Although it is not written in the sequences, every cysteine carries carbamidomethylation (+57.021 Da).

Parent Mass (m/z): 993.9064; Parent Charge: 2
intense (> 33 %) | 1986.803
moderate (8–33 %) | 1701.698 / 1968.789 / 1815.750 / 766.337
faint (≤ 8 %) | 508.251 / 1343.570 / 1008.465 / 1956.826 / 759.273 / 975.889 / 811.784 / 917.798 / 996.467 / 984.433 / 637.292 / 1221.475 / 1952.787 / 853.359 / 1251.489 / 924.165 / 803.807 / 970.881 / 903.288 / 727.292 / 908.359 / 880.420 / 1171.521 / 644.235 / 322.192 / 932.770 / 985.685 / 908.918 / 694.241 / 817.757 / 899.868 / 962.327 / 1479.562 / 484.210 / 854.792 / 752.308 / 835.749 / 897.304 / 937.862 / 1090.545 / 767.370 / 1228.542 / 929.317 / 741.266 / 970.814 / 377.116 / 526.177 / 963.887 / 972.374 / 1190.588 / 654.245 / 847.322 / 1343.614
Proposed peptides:
1) GNNPTCDGYEIEEGEFR	very high, 99%
Modified residues: only the fixed ones | Formula: C82H119N23O33S | Theoretical neutral mass: 1985.8061 Da | Matched intensity: 70% | Bond coverage: 11 of 16 | Protein match: DNA topoisomerase 1 (topA, P06612)
Annotation: 322.192 = y(2), 484.210 = b(5), 508.251 = y(4), 637.292 = y(5), 644.235 = b(6), 741.266 = b(7)-H2O, 752.308 = y(12)²⁺, 759.273 = b(7), 766.337 = y(6), 899.868 = y(15)-NH3²⁺, 962.327 = b(9)-NH3, 1008.465 = y(8), 1171.521 = y(9), 1221.475 = b(11), 1228.542 = y(10), 1343.570 = y(11), 1479.562 = b(13), 1701.698 = y(14), 1815.750 = y(15), 1986.803 = precursor

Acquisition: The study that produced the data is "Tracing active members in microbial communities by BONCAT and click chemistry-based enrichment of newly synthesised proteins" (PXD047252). Species in the dataset: Saccharomyces cerevisiae and Escherichia coli str. K-12 substr. W3110. Experimental condition: extract: newly synthesised protein eluate (amino acid-blocked streptavidin beads). Enzyme used for proteolysis: trypsin. The spectra were recorded on Bruker Daltonics timsTOF series.